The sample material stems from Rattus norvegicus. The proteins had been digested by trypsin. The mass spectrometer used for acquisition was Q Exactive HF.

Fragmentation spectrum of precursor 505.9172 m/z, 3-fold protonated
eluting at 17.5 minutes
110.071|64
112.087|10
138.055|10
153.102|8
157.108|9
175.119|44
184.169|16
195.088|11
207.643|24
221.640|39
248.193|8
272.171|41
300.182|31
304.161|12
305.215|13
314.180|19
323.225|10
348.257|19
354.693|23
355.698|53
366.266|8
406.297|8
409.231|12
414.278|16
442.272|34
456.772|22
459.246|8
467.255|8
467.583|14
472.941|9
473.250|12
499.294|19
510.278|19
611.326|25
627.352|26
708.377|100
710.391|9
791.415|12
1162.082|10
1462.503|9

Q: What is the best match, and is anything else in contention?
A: [+304.2071]-HGQT[+79.9663]PTTHPR
Assignment confidence: 0.99

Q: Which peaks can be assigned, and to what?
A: {"110.071": "imm(H)", "112.087": "imm(R-NH3)", "157.108": "y1-H2O+", "175.119": "y1+", "221.640": "b1++", "272.171": "y2+", "305.215": "tag ion", "314.180": "b3++", "354.693": "y6++", "355.698": "b4-H3PO4++", "409.231": "y3+", "414.278": "a1+", "442.272": "b1+", "499.294": "b2+", "510.278": "y4+", "611.326": "y5+", "627.352": "b3+", "708.377": "y6+", "710.391": "b4-H3PO4+", "791.415": "y7-H3PO4+"}

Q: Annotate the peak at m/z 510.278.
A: m/z 510.278 is y4+: the last 4 residues (THPR), charge 1+.